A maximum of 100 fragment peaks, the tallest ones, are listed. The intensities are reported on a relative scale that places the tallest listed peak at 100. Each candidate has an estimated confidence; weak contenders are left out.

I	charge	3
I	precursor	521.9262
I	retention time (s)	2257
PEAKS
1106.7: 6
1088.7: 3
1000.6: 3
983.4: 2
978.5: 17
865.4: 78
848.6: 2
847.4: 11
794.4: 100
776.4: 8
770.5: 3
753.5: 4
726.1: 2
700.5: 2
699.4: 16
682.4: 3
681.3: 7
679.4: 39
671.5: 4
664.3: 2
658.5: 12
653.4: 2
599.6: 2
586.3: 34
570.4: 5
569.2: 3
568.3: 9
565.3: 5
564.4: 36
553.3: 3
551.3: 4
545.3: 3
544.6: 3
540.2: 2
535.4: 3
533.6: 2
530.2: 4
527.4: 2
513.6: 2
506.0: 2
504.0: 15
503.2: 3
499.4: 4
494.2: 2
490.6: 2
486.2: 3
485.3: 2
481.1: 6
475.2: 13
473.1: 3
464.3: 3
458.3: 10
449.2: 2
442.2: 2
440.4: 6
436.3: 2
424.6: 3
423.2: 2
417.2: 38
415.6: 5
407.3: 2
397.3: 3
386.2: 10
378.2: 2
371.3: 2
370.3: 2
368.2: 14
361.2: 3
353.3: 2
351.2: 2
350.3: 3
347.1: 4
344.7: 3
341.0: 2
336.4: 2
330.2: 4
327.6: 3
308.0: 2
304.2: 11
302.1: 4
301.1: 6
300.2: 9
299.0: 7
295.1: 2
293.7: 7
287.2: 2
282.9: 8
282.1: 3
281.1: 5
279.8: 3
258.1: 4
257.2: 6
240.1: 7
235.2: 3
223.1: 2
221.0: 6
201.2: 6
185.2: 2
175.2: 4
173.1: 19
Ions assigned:
  175.2 y1
  304.2 y2
  417.2 y3
  564.4 y4
  282.9 y4^2
  679.4 y5
  794.4 y6
  865.4 y7
  978.5 y8
  1106.7 y9
  201.2 b2
  330.2 b3
  458.3 b4
  586.3 b5
  699.4 b6
  770.5 b7
  386.2 b7^2
  1000.6 b9
  287.2 y2-NH3
  776.4 y6-H2O
  847.4 y7-H2O
  568.3 b5-H2O
  173.1 a2
  569.2 b5-H2O+i
  700.5 b6+i
  848.6 y7-H2O+i
Proposed sequence: SIEQQLADDFIER, 99%
Share of listed intensity explained: 63%
Bond coverage: 11 of 12
Observed mass: 1562.757 Da
Stretches of unproven order: S1-I2

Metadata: Conditions of this sample: run type: fraction series; organism: Candidatus Nanohaloarchaeum antarcticus with Halorubrum lacusprofundi (enrichment co-culture); material: cells (whole cell protein extract); extract: SDS-PAGE gel slice, in-gel trypsin digest; fraction: gel slice 95-175 kDa. Enzyme: trypsin. Run on Orbitrap Fusion Lumos. Expect fragment mass errors of up to 0.5 m/z.